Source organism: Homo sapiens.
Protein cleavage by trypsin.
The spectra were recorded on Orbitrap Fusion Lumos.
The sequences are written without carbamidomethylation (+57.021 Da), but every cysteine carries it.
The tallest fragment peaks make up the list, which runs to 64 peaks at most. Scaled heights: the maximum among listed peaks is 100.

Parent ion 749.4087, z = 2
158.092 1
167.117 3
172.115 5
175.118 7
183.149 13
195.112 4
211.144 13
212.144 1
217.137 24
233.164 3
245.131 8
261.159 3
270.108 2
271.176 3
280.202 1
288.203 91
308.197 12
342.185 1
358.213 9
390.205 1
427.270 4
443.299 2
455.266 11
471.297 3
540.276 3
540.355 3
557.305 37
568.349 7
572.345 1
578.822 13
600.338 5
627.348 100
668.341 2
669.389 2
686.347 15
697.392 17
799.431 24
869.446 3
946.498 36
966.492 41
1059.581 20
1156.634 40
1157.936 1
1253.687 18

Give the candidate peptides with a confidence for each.
MLPPLFLEPGDLR - high, 99%

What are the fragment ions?
* 158.09 = y1-NH3
* 167.12 = PP-CO internal
* 175.12 = y1
* 183.15 = LP-CO internal
* 195.11 = PP internal
* 211.14 = LP internal
* 217.14 = a2
* 233.16 = LF-CO internal
* 245.13 = b2
* 261.16 = LF internal
* 270.11 = PGD internal
* 271.18 = y2-NH3
* 288.20 = y2
* 308.20 = LPP internal
* 342.19 = b3
* 358.21 = PLF internal
* 390.21 = FLE internal
* 455.27 = PPLF internal
* 471.30 = PLFL internal
* 540.28 = y5-NH3
* 557.31 = y5
* 568.35 = PPLFL internal
* 578.82 = y10(2+)
* 600.34 = PLFLE internal
* 627.35 = y11(2+)
* 668.34 = y6-H2O
* 686.35 = y6
* 697.39 = PPLFLE internal
* 799.43 = y7
* 946.50 = y8
* 1059.58 = y9
* 1156.63 = y10
* 1253.69 = y11

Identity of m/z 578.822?
mz=578.822; ion=y10(2+); description=the last 10 residues (PLFLEPGDLR), charge 2+

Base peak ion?
The peak at m/z 627.348 is y11(2+): the last 11 residues (PPLFLEPGDLR), charge 2+.